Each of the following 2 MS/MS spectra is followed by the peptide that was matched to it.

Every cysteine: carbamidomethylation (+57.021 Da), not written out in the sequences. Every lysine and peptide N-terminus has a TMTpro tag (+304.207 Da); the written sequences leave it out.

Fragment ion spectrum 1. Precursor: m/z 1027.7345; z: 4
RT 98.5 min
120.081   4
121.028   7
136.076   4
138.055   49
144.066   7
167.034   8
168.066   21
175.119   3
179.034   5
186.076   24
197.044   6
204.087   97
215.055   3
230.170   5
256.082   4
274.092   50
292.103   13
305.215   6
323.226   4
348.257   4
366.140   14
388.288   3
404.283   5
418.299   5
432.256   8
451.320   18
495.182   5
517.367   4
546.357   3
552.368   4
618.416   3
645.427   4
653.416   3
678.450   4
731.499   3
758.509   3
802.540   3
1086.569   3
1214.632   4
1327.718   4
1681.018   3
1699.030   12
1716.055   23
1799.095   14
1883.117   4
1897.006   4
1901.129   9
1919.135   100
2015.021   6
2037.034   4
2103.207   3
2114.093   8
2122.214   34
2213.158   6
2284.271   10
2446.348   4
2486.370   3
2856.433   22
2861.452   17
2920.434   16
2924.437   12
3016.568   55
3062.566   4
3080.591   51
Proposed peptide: VLTLAN(HexNAc5Hex4Fuc1NeuAc2)FTTK - 90%
Elemental formula: C159[13C]14H285N21[15N]4O86 | Monoisotopic mass: 4106.9048 Da
Explained peaks:
Y1+ 1919.135
oxonium HexNAc 204.087
oxonium NeuAc-H2O 274.092
oxonium HexNAc fragment 138.055
Y2+ 2122.214
oxonium HexNAc-H2O 186.076
Y0+ 1716.055
oxonium HexNAc-2H2O 168.066
y1+ 451.320
oxonium HexHexNAc 366.140
oxonium NeuAc 292.103
Y3+ 2284.271
oxonium HexNAc fragment 144.066
cleaved tag 305.215
b1+ 404.283
b2+ 517.367
y2+ 552.368
imm(F) 120.081
y3+ 653.416
b3+ 618.416
b5+ 802.540
b4+ 731.499

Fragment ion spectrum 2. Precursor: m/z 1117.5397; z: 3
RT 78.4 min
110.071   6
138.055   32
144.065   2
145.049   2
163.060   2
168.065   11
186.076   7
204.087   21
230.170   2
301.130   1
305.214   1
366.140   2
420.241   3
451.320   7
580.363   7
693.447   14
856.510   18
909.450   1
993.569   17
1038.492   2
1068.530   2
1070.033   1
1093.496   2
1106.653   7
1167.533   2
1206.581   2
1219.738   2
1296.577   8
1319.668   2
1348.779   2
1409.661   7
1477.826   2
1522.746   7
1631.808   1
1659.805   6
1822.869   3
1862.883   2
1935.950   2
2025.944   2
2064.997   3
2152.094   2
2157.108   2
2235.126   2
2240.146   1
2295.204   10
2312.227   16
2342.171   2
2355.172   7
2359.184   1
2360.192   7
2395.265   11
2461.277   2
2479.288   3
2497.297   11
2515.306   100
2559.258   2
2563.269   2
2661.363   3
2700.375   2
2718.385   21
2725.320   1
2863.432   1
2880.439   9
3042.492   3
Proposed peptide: DN(HexNAc2Hex3Fuc1)ATEEEILHYLEK - 90%
Elemental formula: C130[13C]14H230N22[15N]4O63 | Monoisotopic mass: 3349.5944 Da
Explained peaks:
Y1+ 2515.306
oxonium HexNAc fragment 138.055
oxonium HexNAc 204.087
Y2+ 2718.385
y4+ 856.510
y5+ 993.569
Y0+ 2312.227
y3+ 693.447
oxonium HexNAc-2H2O 168.065
Y3+ 2880.439
oxonium HexNAc-H2O 186.076
y2+ 580.363
y6+ 1106.653
y1+ 451.320
imm(H) 110.071
Y4+ 3042.492
b1+ 420.241
Y1+Fuc+ 2661.363
b7+ 1093.496
y7+ 1219.738
oxonium HexHexNAc 366.140
oxonium HexNAc fragment 144.065
y9+ 1477.826
y8+ 1348.779
b9+ 1319.668
b8+ 1206.581
int(HY) 301.130
cleaved tag 305.214

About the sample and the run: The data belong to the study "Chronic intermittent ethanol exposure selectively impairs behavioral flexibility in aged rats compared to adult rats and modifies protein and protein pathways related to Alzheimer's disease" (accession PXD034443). Origin (species): Rattus norvegicus. Recorded for this sample: material: hippocampus; time: young adult (8 weeks old at start); tmt mix: ethanol gavage and water gavage rats; fraction: 13. Peptides were produced with trypsin as the protease. Acquisition instrument: Q Exactive HF.